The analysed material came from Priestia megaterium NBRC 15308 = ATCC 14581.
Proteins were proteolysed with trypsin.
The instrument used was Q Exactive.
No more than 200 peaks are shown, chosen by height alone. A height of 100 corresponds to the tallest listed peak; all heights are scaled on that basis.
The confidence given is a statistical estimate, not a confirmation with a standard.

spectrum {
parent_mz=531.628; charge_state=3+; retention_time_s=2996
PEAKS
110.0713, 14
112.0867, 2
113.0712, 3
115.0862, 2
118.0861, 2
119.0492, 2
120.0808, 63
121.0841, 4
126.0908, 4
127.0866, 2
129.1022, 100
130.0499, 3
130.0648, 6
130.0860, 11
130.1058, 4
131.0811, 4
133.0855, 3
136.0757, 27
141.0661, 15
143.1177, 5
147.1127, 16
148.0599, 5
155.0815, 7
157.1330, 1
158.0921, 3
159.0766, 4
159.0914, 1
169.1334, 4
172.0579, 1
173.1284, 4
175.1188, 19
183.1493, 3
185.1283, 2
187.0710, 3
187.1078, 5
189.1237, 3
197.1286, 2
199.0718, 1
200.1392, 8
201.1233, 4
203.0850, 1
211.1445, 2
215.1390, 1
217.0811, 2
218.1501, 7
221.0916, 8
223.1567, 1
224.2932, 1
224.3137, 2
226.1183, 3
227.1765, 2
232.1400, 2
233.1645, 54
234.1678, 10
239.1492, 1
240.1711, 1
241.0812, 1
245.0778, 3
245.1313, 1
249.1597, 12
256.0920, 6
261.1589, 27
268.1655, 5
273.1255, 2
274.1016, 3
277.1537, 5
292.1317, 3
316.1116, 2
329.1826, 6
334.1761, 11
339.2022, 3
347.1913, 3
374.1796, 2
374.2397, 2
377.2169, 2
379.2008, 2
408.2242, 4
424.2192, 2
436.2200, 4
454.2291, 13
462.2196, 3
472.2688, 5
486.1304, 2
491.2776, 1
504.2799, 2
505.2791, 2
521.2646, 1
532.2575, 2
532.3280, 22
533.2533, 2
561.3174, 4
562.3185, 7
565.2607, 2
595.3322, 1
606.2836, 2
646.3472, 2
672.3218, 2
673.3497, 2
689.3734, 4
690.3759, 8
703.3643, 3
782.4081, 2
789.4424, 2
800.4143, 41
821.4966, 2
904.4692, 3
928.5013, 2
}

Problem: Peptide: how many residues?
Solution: Its length is 15 residues.

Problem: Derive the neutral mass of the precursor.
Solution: 1591.862 Da, where the mass equals 3 times (m/z − 1.00728).

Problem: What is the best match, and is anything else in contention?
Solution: IFLYGAKPGIADEAK
Match confidence: 0.99

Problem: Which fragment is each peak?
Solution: y1-H2O at 129.1022; imm(F) at 120.0808; a2 at 233.1645; y8 at 800.4143; imm(Y) at 136.0757; b2 at 261.1589; y1 at 147.1127; internal PGIAD at 454.2291; internal LY-CO at 249.1597; y1-NH3 at 130.0860; internal LYG at 334.1761; a2 isotope at 234.1678; y2-H2O at 200.1392; internal YG at 221.0916; y2 at 218.1501; internal PG at 155.0815; y3-H2O at 329.1826; internal PGI at 268.1655; internal LY at 277.1537; imm(F) isotope at 121.0841; y2-NH3 at 201.1233; internal AD-CO at 159.0766; y3 at 347.1913; internal PGIA at 339.2022; y7 at 703.3643; internal AD at 187.0710; internal YGA at 292.1317; y4 at 462.2196; internal DE at 245.0778; internal ADE at 316.1116; y5 at 533.2533; internal PG-CO at 127.0866; internal DE-CO at 217.0811; y8-H2O at 782.4081; y9 at 928.5013; y6 at 646.3472; internal IA at 185.1283; b3 at 374.2397; y10-H2O 2+ at 491.2776; internal IA-CO at 157.1330

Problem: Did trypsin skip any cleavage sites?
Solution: No site was missed.

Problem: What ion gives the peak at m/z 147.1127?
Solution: What appears at m/z 147.1127 is y1, namely the last residue (K), charge 1+.